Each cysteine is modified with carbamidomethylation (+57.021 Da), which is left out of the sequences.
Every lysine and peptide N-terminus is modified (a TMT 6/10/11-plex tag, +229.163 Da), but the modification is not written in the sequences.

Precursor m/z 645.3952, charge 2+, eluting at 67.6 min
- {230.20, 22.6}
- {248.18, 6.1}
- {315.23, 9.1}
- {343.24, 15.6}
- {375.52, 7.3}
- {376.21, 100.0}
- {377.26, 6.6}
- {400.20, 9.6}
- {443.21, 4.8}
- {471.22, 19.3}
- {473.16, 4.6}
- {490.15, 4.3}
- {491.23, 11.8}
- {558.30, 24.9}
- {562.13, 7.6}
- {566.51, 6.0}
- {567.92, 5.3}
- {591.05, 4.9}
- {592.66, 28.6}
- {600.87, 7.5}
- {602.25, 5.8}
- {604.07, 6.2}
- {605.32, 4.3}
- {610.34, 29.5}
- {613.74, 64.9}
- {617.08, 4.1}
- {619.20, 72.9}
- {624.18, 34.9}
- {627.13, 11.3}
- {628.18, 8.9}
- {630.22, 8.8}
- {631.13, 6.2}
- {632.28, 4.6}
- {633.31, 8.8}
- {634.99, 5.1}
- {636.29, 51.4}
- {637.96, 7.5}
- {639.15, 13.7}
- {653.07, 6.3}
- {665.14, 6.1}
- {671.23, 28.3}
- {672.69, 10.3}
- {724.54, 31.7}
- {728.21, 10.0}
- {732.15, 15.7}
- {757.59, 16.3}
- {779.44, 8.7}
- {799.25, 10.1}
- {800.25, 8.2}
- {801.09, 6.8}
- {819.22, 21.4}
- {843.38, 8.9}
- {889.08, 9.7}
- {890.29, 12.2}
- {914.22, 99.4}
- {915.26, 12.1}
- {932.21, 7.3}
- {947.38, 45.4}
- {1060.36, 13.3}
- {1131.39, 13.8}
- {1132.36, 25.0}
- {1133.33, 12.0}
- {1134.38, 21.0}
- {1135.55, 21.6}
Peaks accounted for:
376.21: y1 +K
491.23: y2 +D
562.13: y3 +A
619.20: y4 +G
732.15: y5 +L
819.22: y6 +S
890.29: y7 +A
947.38: y8 +G
343.24: b1 +L
400.20: b2 +G
471.22: b3 +A
558.30: b4 +S
671.23: b5 +L
728.21: b6 +G
799.25: b7 +A
914.22: b8 +D
473.16: y2-H2O
602.25: y4-NH3
315.23: a1
443.21: a3
636.29: p-H2O²⁺
377.26: y1 M+1
915.26: b8 M+1
First choice: LGASLGADK
Conf.: 99%
PTMs: only the fixed ones
Monoisotopic mass: 1288.7756 Da
Protein match: Microtubule-associated serine/threonine-protein kinase 1 (Mast1, Q9R1L5)
Observed mass: 1288.776 Da

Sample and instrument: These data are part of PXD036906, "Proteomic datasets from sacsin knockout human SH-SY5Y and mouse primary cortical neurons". The sample comes from Mus musculus. Protease used: trypsin. Note that fragmentation was by CID. Fragments were measured at unit resolution, so match them within 0.5 m/z.